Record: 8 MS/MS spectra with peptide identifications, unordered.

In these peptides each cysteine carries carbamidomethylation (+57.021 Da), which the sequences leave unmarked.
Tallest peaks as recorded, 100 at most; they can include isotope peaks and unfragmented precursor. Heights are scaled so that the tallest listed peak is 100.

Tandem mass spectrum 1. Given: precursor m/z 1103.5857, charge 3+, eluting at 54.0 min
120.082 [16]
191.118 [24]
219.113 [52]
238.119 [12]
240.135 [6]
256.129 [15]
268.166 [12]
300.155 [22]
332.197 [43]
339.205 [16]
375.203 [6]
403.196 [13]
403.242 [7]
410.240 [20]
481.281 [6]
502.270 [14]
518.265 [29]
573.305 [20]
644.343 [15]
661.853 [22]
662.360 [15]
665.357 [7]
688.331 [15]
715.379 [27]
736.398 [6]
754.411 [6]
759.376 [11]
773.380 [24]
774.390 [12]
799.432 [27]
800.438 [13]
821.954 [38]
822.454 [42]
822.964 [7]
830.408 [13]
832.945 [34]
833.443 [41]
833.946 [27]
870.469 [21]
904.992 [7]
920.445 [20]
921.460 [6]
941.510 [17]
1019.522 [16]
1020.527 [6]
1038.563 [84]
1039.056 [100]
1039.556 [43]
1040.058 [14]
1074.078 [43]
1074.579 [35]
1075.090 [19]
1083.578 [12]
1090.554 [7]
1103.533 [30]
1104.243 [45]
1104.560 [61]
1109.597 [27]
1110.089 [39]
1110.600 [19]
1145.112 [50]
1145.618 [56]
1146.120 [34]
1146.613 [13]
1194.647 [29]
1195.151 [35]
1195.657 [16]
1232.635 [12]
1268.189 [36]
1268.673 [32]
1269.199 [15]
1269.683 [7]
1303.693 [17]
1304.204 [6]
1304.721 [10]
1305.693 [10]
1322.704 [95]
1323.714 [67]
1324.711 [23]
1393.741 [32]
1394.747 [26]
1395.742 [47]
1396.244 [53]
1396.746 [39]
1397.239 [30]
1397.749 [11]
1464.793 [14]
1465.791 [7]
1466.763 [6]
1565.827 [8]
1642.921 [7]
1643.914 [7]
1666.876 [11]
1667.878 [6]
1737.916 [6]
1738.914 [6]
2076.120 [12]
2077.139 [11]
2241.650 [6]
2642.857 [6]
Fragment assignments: 1268.673: y28²⁺, 219.113: b2, 332.197: b3, 403.242: b4, 518.265: b5, 773.380: b8, 920.445: b9, 1019.522: b10, 1090.554: b11, 1232.635: b13, 1305.693: y14-H2O, 191.118: a2, 238.119: int(PSA-H2O), 240.135: int(AAP), 256.129: int(PSA), 268.166: int(APV), 300.155: int(LAD), 339.205: int(AAPV), 403.196: int(PSAF), 410.240: int(PVAAA), 502.270: int(PSAFV), 573.305: int(PSAFVA), 120.082: immonium F, 774.390: b8 iso1, 1020.527: b10 iso1
Peptide matches: {"AFLADPSAFVAAAPVAAATTAAPAAAAAPAKVEAKE": 0.90}
Explained intensity: 20%

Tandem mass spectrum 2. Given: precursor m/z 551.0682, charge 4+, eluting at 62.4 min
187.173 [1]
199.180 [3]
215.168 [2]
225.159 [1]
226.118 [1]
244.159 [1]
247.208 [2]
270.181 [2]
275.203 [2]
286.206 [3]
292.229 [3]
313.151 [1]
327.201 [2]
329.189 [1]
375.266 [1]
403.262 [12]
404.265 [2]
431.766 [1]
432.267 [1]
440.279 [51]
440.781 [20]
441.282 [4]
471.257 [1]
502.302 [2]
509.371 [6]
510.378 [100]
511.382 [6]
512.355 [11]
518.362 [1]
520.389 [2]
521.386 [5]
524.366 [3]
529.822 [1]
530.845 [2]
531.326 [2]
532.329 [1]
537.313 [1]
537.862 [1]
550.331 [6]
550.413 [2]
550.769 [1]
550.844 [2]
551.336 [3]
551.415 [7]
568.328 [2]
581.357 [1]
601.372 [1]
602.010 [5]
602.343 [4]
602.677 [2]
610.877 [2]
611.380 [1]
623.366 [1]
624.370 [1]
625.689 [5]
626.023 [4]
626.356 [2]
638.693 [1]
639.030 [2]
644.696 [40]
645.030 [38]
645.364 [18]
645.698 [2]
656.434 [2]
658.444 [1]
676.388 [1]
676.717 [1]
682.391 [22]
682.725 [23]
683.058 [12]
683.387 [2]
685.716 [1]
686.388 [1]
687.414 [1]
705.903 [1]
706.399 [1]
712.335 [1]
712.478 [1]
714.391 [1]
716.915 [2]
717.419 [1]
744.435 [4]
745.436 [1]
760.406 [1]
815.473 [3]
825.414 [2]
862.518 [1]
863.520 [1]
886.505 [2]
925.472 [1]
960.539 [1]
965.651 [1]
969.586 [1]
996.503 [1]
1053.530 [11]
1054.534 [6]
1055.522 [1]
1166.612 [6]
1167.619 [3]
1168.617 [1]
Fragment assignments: 329.189: y3, 440.279: y8²⁺, 610.877: y11²⁺, 716.915: y13²⁺, 568.328: y15³⁺, 602.010: y16³⁺, 625.689: y17³⁺, 644.696: y18³⁺, 682.391: y19³⁺, 270.181: b2, 327.201: b3, 676.388: b19³⁺, 581.357: y5-NH3, 862.518: y8-NH3, 431.766: y8-NH3²⁺, 432.267: y8-NH3²⁺ iso1, 440.781: y8²⁺ iso1, 441.282: y8²⁺ iso2, 602.343: y16³⁺ iso1, 602.677: y16³⁺ iso2, 611.380: y11²⁺ iso1, 626.023: y17³⁺ iso1, 626.356: y17³⁺ iso2, 645.030: y18³⁺ iso1, 645.364: y18³⁺ iso2, 645.698: y18³⁺ iso3, 676.717: b19³⁺ iso1, 682.725: y19³⁺ iso1, 683.058: y19³⁺ iso2, 683.387: y19³⁺ iso3, 717.419: y13²⁺ iso1, 863.520: y8-NH3 iso1
Peptide matches: {"(carb)-IIGATNRPDIIDPAILRPGR": 0.90}
Explained intensity: 51%

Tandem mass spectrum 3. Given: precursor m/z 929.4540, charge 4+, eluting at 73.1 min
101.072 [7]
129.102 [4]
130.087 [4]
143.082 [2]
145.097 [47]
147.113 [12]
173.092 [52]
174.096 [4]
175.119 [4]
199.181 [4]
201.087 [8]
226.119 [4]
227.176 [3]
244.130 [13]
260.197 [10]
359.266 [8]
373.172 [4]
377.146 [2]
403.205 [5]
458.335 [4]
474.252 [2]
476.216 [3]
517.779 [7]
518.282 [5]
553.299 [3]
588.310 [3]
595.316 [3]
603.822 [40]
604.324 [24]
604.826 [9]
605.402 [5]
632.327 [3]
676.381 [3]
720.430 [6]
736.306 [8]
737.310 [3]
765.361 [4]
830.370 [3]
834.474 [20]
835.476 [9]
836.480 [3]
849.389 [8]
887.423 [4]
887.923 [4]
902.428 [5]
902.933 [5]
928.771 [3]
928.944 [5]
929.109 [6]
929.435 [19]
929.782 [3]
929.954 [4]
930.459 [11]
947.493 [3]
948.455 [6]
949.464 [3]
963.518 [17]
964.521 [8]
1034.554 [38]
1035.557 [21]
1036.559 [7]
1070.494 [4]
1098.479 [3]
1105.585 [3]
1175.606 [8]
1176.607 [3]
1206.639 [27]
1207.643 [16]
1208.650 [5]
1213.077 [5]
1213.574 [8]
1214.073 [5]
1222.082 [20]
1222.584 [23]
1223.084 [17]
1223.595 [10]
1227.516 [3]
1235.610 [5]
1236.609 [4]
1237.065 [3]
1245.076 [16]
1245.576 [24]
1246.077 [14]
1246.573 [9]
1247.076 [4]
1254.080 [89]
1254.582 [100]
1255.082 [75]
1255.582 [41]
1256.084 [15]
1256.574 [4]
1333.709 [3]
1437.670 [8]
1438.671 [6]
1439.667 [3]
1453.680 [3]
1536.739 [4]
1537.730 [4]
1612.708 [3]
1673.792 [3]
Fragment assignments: 175.119: y1, 403.205: y3, 736.306: y6, 849.389: y7, 948.455: y8, 1235.610: y11, 1437.670: y13, 1254.080: y22²⁺, 1222.082: y22-CH4SO²⁺, 1245.076: y22-H2O²⁺, 476.216: int(LSQM(ox)), 101.072: immonium Q, 737.310: y6 iso1, 949.464: y8 iso1, 1222.584: y22-CH4SO²⁺ iso1, 1223.084: y22-CH4SO²⁺ iso2, 1223.595: y22-CH4SO²⁺ iso3, 1236.609: y11 iso1, 1245.576: y22-H2O²⁺ iso1, 1246.077: y22-H2O²⁺ iso2, 1246.573: y22-H2O²⁺ iso3, 1254.582: y22²⁺ iso1, 1255.082: y22²⁺ iso2, 1255.582: y22²⁺ iso3, 1438.671: y13 iso1, 1439.667: y13 iso2
Peptide matches: {"IDFLRTLYDAELSQM(ox)QSHISDTSVVLSMDNNR": 0.90}
Explained intensity: 45%

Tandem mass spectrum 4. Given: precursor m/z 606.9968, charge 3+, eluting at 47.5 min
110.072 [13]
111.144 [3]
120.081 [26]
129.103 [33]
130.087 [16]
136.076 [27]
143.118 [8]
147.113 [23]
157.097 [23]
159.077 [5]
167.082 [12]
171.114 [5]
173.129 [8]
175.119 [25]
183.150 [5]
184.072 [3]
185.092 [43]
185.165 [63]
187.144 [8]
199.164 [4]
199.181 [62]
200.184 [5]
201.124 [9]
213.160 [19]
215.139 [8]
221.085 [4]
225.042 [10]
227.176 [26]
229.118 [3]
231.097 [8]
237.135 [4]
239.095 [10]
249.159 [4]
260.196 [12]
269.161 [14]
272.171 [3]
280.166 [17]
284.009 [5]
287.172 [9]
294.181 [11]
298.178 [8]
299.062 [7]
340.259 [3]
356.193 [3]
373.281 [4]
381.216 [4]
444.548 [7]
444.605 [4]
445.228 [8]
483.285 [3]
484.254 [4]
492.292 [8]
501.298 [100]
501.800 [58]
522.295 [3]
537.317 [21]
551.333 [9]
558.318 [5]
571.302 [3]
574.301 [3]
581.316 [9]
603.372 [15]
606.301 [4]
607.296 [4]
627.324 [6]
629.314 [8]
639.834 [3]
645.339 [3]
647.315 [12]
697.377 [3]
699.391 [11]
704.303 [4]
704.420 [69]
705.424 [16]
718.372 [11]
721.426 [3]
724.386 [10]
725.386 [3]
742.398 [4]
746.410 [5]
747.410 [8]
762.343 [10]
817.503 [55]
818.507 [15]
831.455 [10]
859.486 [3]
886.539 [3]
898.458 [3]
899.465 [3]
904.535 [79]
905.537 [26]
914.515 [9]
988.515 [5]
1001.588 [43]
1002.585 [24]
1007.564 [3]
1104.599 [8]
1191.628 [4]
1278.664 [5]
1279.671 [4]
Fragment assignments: 147.113: y1, 260.196: y2, 373.281: y3, 187.144: y3²⁺, 603.372: y5, 704.420: y6, 817.503: y7, 904.535: y8, 1001.588: y9, 501.298: y9²⁺, 129.103: y1-H2O, 130.087: y1-NH3, 492.292: y9-H2O²⁺, 280.166: int(LPS-H2O), 298.178: int(LPS), 445.228: int(ITTE), 629.314: int(PSITTE), 136.076: immonium Y, 501.800: y9²⁺ iso1, 705.424: y6 iso1, 818.507: y7 iso1, 905.537: y8 iso1, 1002.585: y9 iso1
Peptide matches: {"(ac)-YDERVLPSITTEILK": 0.90}
Explained intensity: 49%

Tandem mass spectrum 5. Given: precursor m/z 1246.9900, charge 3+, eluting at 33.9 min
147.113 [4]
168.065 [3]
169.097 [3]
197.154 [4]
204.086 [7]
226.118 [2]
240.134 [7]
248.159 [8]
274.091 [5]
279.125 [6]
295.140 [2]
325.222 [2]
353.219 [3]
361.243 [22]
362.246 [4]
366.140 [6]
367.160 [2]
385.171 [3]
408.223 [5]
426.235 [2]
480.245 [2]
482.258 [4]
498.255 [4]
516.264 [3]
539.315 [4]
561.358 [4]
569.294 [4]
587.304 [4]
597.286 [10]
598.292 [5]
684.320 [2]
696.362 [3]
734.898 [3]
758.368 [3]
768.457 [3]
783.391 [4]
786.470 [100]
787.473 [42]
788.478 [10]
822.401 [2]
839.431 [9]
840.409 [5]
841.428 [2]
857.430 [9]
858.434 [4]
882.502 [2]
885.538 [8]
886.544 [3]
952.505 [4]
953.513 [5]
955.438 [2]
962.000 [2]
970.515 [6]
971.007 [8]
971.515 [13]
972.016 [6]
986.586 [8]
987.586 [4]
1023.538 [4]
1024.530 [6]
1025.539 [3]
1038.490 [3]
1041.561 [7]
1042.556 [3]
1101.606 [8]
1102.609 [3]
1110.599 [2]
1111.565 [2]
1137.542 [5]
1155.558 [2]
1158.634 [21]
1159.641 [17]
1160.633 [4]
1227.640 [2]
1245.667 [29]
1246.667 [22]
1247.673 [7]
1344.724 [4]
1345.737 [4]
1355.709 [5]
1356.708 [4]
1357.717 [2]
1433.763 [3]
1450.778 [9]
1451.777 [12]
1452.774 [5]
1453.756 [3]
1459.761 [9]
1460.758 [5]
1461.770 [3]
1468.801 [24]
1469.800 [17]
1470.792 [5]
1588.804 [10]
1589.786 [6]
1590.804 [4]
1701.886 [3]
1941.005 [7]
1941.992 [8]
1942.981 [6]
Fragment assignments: 147.113: y1, 248.159: y2, 361.243: y3, 561.358: y5, 786.470: y7, 885.538: y8, 986.586: y9, 1101.606: y10, 1158.634: y11, 1344.724: y13, 1459.761: y14, 1588.804: y15, 1701.886: y16, 1941.005: y19, 971.007: y19²⁺, 1589.786: b31²⁺, 768.457: y7-H2O, 1227.640: y12-H2O, 962.000: y19-H2O²⁺, 169.097: int(PA), 226.118: int(PQ), 240.134: int(PAA), 353.219: int(LPAA), 426.235: int(TVPQ), 482.258: int(PAAIE), 539.315: int(PQSIL), 597.286: int(PAAIED), 362.246: y3 iso1, 598.292: int(PAAIED) iso1, 787.473: y7 iso1, 788.478: y7 iso2, 886.544: y8 iso1, 971.515: y19²⁺ iso1, 972.016: y19²⁺ iso2, 987.586: y9 iso1, 1102.609: y10 iso1, 1159.641: y11 iso1, 1345.737: y13 iso1, 1460.758: y14 iso1, 1461.770: y14 iso2
Peptide matches: {"(carb)-MREATTLANGVLASLNLPAAIEDVSGDTVPQSILTK": 0.90}
Explained intensity: 54%

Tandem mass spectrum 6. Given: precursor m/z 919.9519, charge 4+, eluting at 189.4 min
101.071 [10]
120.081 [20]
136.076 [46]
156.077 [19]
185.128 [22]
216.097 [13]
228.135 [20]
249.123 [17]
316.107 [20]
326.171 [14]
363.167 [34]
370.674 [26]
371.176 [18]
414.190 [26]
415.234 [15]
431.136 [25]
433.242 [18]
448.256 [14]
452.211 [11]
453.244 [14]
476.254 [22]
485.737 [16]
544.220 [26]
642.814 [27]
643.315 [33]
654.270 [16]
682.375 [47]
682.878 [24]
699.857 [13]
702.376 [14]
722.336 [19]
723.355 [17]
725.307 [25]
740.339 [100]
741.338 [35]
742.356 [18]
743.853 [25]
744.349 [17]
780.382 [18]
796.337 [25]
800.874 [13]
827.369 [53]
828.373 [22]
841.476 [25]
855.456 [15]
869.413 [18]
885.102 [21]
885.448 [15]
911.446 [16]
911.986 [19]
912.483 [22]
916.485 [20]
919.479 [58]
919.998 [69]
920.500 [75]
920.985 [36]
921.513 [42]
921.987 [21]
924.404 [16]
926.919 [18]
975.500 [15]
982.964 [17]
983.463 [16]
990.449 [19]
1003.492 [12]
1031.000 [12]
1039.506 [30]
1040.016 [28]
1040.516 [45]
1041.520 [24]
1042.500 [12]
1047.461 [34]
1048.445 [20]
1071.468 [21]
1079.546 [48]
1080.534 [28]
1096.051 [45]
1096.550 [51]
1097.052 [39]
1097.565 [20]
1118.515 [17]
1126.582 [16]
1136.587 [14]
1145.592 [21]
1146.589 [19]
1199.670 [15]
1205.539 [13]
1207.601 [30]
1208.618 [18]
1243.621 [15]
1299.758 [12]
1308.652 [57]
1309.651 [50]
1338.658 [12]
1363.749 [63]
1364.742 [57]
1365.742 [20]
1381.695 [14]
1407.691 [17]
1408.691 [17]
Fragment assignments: 156.077: y1, 316.107: y2, 431.136: y3, 544.220: y4, 740.339: y6, 370.674: y6²⁺, 827.369: y7, 414.190: y7²⁺, 990.449: y8, 1047.461: y9, 1118.515: y10, 1205.539: y11, 800.874: y15²⁺, 869.413: y16²⁺, 982.964: y18²⁺, 1039.506: y19²⁺, 1096.051: y20²⁺, 1145.592: y21²⁺, 654.270: b6, 725.307: b7, 796.337: b8, 924.404: b9, 1071.468: b10, 722.336: y6-H2O, 1031.000: y19-NH3²⁺, 1136.587: y21-H2O²⁺, 216.097: int(SAG), 452.211: int(PPQE), 101.071: immonium Q, 120.081: immonium F, 136.076: immonium Y, 371.176: y6²⁺ iso1, 741.338: y6 iso1, 828.373: y7 iso1, 983.463: y18²⁺ iso1, 1040.016: y19²⁺ iso1, 1040.516: y19²⁺ iso2, 1096.550: y20²⁺ iso1, 1097.052: y20²⁺ iso2
Peptide matches: {"SDPPQEAAQFTSQVIILNHPGQISAGYSPVIDCH": 0.99}
Explained intensity: 40%

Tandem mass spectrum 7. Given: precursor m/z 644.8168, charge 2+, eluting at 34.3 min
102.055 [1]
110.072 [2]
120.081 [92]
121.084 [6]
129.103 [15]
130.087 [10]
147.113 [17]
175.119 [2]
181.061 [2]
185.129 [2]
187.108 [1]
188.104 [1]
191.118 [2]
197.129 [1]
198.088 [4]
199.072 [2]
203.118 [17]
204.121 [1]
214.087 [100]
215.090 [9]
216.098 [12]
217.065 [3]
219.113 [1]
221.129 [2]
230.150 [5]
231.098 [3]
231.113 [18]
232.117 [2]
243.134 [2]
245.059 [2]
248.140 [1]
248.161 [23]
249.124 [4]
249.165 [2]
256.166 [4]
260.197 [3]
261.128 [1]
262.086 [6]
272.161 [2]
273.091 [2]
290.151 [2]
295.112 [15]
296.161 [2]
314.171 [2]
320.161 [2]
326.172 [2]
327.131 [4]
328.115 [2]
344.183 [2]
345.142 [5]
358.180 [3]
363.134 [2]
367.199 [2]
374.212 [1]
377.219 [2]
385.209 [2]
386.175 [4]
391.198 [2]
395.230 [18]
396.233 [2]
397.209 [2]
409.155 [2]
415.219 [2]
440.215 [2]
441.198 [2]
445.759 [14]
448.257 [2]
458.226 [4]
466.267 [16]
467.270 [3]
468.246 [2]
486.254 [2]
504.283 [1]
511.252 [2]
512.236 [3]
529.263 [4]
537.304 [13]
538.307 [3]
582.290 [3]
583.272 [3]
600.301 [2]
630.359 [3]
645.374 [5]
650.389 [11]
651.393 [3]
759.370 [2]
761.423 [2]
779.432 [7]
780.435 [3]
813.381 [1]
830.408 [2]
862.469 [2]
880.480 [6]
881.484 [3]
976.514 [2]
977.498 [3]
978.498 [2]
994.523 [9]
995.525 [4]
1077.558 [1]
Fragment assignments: 147.113: y1, 248.161: y2, 395.230: y3, 466.267: y4, 537.304: y5, 650.389: y6, 779.432: y7, 880.480: y8, 994.523: y9, 295.112: b2, 409.155: b3, 129.103: y1-H2O, 130.087: y1-NH3, 230.150: y2-H2O, 377.219: y3-H2O, 448.257: y4-H2O, 761.423: y7-H2O, 862.469: y8-H2O, 976.514: y9-H2O, 977.498: y9-NH3, 1077.558: y10-CH4SO, 231.113: b2-CH4SO, 759.370: b7-CH4SO, 830.408: b8-CH4SO, 185.129: int(LA), 188.104: int(NT-CO), 191.118: int(AF-CO), 198.088: int(NT-H2O), 216.098: int(NT), 219.113: int(AF), 221.129: int(FT-CO), 231.098: int(TE), 243.134: int(EL), 249.124: int(FT), 256.166: int(LAA), 262.086: int(M(ox)N), 290.151: int(AAF), 296.161: int(ELA-H2O), 314.171: int(ELA), 320.161: int(AFT), 326.172: int(TEL-H2O), 327.131: int(NTE-H2O), 344.183: int(TEL), 345.142: int(NTE), 363.134: int(M(ox)NT), 385.209: int(ELAA), 391.198: int(AAFT), 415.219: int(TELA), 458.226: int(NTEL), 102.055: immonium E, 120.081: immonium F, 121.084: immonium F iso1, 232.117: b2-CH4SO iso1, 249.165: y2 iso1, 396.233: y3 iso1, 467.270: y4 iso1, 538.307: y5 iso1, 651.393: y6 iso1, 780.435: y7 iso1, 881.484: y8 iso1, 978.498: y9-NH3 iso1, 995.525: y9 iso1
Peptide matches: {"FM(ox)NTELAAFTK": 0.99}
Explained intensity: 66%

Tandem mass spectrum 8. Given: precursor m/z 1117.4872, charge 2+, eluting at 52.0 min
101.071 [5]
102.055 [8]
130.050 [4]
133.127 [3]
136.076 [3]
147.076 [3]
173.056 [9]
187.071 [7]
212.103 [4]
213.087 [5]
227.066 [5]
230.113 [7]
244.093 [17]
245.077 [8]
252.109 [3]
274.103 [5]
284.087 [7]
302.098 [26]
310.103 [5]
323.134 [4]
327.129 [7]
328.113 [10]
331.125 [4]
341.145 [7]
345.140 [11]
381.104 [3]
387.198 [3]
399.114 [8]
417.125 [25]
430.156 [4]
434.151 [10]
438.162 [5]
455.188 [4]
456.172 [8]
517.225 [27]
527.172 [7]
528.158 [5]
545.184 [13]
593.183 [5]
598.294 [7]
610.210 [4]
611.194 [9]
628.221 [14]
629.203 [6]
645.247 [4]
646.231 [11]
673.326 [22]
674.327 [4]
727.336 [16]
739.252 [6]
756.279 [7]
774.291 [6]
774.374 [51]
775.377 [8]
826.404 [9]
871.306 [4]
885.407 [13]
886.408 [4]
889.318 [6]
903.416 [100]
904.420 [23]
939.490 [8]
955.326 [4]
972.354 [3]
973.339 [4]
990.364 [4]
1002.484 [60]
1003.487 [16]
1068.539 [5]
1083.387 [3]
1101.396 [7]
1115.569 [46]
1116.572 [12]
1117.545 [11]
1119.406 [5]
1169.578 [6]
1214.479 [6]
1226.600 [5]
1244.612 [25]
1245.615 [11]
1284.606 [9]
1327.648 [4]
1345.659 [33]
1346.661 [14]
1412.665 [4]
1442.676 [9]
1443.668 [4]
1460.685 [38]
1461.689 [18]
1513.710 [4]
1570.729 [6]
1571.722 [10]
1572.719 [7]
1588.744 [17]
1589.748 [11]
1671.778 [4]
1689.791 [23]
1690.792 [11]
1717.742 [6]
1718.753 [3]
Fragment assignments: 517.225: y6, 673.326: y7, 774.374: y8, 903.416: y9, 1002.484: y10, 1115.569: y11, 1244.612: y12, 1345.659: y13, 1460.685: y14, 1588.744: y15, 1689.791: y16, 173.056: b2, 302.098: b3, 417.125: b4, 545.184: b5, 646.231: b6, 774.291: b7, 889.318: b8, 990.364: b9, 1119.406: b10, 1717.742: b15, 102.055: y1-H2O, 331.125: y4-H2O, 885.407: y9-H2O, 1226.600: y12-H2O, 1327.648: y13-H2O, 1442.676: y14-H2O, 1570.729: y15-H2O, 1571.722: y15-NH3, 1671.778: y16-H2O, 284.087: b3-H2O, 399.114: b4-H2O, 527.172: b5-H2O, 528.158: b5-NH3, 628.221: b6-H2O, 629.203: b6-NH3, 756.279: b7-H2O, 871.306: b8-H2O, 972.354: b9-H2O, 973.339: b9-NH3, 1101.396: b10-H2O, 1214.479: b11-H2O, 274.103: a3, 187.071: int(GE), 212.103: int(QT-H2O), 227.066: int(ED-H2O), 230.113: int(QT), 244.093: int(DQ), 245.077: int(ED), 327.129: int(DQT-H2O), 341.145: int(PAGD), 345.140: int(DQT), 387.198: int(ETR), 430.156: int(GEDQ), 101.071: immonium Q, 674.327: y7 iso1, 775.377: y8 iso1, 886.408: y9-H2O iso1, 904.420: y9 iso1, 1003.487: y10 iso1, 1116.572: y11 iso1, 1245.615: y12 iso1, 1346.661: y13 iso1, 1443.668: y14-H2O iso1, 1461.689: y14 iso1, 1572.719: y15-NH3 iso1, 1589.748: y15 iso1, 1690.792: y16 iso1, 1718.753: b15 iso1
Peptide matches: {"DGEDQTQDTELVETRPAGDGT": 0.99}
Explained intensity: 83%

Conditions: Organism of origin: Homo sapiens. How were the ions fragmented? By HCD.